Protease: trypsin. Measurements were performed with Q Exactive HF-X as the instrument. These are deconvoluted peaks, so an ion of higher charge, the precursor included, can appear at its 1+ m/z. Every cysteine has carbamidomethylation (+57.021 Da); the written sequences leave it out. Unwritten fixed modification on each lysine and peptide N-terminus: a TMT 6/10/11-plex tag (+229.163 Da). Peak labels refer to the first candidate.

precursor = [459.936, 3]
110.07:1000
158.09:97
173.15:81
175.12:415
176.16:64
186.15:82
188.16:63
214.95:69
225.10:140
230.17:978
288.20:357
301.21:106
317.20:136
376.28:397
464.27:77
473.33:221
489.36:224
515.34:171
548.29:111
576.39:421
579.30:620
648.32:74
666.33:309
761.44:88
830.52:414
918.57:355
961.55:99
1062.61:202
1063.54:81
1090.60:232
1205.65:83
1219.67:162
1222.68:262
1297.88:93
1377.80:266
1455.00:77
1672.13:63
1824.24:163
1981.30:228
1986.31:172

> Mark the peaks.
y1 +R 175.12 | y2 +L 288.20 | y4 +ME 548.29 | b3 +QKD 830.52 | b4 +M 961.55 | b5 +E 1090.60 | y1-NH3 158.09 | a5 1062.61 | prec 1377.80 | whole tag 230.17

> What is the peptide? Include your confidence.
- QKDMELR, high